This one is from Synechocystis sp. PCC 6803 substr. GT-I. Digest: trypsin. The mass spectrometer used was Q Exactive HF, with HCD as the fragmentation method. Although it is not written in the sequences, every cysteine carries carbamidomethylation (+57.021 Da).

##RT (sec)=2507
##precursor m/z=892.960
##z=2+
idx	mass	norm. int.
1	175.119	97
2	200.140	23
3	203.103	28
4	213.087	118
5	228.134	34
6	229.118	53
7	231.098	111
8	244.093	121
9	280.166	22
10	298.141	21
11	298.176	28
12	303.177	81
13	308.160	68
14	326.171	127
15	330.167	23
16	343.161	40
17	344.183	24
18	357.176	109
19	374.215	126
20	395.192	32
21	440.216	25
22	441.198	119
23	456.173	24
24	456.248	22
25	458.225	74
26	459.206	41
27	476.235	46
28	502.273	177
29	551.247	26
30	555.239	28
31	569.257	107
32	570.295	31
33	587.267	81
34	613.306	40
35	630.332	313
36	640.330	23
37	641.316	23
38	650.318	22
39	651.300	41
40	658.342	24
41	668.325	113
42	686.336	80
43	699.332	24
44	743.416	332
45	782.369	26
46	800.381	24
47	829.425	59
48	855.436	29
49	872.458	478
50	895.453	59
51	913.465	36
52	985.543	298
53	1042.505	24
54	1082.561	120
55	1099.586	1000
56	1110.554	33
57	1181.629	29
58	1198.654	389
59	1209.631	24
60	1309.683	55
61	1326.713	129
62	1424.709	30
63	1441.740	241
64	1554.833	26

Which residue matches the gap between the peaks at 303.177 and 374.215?
That is a gap of 71.038, so it matches alanine (A) (residue mass 71.037).

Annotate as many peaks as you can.
1099.586 y9 | 872.458 y7 | 1198.654 y10 | 743.416 y6 | 630.332 y5 | 985.543 y8 | 1441.740 y12 | 502.273 y4 | 1326.713 y11 | 326.171 b3-H2O | 374.215 y3 | 244.093 internal-DQ | 1082.561 y9-NH3 | 441.198 b4-H2O | 213.087 b2-H2O | 668.325 b6-H2O | 231.098 b2 | 357.176 internal-IDQ | 569.257 b5-H2O | 175.119 y1 | 303.177 y2 | 587.267 b5 | 686.336 b6 | 458.225 internal-TIDQ | 895.453 b8-H2O | 1309.683 y11-NH3 | 229.118 internal-ID | 459.206 b4 | 343.161 internal-DQV | 613.306 y5-NH3 | 913.465 b8 | 228.134 internal-QV | 1424.709 y12-NH3 | 1181.629 y10-NH3 | 855.436 y7-NH3 | 203.103 a2 | 1554.833 y13 | 782.369 b7-H2O | 1042.505 b9 | 658.342 a6 | 800.381 b7 | 344.183 b3 | 330.167 internal-TID | 200.140 internal-QV-CO | 456.248 internal-IDQV

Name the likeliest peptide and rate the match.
{"ETIDQVNLEIQQAQR": 0.99}

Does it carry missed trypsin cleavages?
It has none.

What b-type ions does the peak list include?
b2, b3, b4, b5, b6, b7, b8 and b9.

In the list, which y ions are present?
y1, y2, y3, y4, y5, y6, y7, y8, y9, y10, y11, y12 and y13.

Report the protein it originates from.
Chaperone protein ClpB 2 (clpB2, P74361), residues 479 to 493.